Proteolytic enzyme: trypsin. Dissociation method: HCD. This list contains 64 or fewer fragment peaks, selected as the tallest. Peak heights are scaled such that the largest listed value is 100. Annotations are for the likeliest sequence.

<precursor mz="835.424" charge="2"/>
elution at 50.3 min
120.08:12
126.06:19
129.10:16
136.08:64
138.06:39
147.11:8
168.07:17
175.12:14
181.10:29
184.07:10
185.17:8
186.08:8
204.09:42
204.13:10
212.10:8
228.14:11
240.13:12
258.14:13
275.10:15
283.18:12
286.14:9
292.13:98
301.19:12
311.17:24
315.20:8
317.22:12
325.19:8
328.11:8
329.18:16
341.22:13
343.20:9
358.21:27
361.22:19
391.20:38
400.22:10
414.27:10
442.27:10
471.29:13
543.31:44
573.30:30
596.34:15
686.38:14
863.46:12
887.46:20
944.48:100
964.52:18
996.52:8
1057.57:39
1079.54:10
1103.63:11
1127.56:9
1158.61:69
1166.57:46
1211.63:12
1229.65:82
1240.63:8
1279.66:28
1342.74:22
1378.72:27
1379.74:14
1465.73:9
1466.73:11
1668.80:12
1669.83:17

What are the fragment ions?
147.11  y1 +K
301.19  y3 +GP
358.21  y4 +G
471.29  y5 +L
863.46  y9
964.52  y10 +T
1079.54  y11 +D
1166.57  y12 +S
1279.66  y13 +I
1378.72  y14 +V
292.13  b2 +YQ
391.20  b3 +V
129.10  y1-H2O
283.18  y3-H2O
275.10  b2-NH3
573.30  b5-H2O
212.10  internal GGP
228.14  internal LGG
325.19  internal LGGP
341.22  internal QVI
120.08  F immonium
136.08  Y immonium

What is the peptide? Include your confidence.
YQVISDTGTSFLGGPK, confident
Likely also present: VGTAIATIGSNLPDVSR/2 at m/z 835.96, with y1 175.12, b3 258.14, b4 329.18, y3 361.22, b5 442.27, y6 686.38, y8 887.46, y9 944.48, y10 1057.57, y11 1158.61, y12 1229.65